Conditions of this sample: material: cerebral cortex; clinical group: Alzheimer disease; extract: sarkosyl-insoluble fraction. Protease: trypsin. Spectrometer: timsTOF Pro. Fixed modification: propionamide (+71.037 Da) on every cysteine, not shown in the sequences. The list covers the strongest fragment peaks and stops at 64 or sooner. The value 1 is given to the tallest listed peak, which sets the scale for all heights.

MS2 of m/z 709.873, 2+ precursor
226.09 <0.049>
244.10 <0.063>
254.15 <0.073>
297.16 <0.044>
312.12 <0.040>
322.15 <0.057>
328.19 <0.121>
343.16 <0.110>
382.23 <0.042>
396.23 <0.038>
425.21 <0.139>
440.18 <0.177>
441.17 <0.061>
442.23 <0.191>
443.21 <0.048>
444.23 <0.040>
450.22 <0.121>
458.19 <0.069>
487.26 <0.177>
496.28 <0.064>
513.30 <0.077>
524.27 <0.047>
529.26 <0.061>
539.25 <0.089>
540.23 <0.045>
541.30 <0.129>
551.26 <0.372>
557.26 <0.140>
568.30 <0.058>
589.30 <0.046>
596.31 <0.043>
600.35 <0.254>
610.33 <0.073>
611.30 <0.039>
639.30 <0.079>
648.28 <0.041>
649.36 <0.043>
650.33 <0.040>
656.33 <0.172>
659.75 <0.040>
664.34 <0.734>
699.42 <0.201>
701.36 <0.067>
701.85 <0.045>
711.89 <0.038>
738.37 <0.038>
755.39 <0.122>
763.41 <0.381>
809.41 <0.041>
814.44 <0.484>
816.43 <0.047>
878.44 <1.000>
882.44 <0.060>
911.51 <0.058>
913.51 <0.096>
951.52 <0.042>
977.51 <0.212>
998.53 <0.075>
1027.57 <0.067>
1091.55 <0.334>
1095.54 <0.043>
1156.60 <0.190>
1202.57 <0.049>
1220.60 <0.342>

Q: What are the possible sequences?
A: VVENVDVLTQM[Oxidation]R (99%)

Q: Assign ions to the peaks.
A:
m/z 878.44: y7
m/z 664.34: y5
m/z 814.44: y7-CH4SO
m/z 763.41: y6
m/z 551.26: y4
m/z 1220.60: y10
m/z 1091.55: y9
m/z 600.35: y5-CH4SO
m/z 977.51: y8
m/z 699.42: y6-CH4SO
m/z 442.23: b4
m/z 1156.60: y10-CH4SO
m/z 487.26: y4-CH4SO
m/z 656.33: b6
m/z 425.21: b4-NH3
m/z 541.30: b5
m/z 755.39: b7
m/z 328.19: b3
m/z 450.22: y3
m/z 343.16: internal VEN
m/z 913.51: y8-CH4SO
m/z 639.30: b6-NH3
m/z 458.19: internal ENVD
m/z 701.36: p-NH3++
m/z 322.15: y2
m/z 1202.57: y10-H2O
m/z 524.27: b5-NH3
m/z 951.52: b9-H2O
m/z 738.37: b7-NH3

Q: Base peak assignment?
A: What appears at m/z 878.44 is y7, namely the last 7 residues (DVLTQMR), charge 1+.

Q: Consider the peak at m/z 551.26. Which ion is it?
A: m/z 551.26 = y4; the last 4 residues (TQMR), charge 1+.

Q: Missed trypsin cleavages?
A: Count: 0.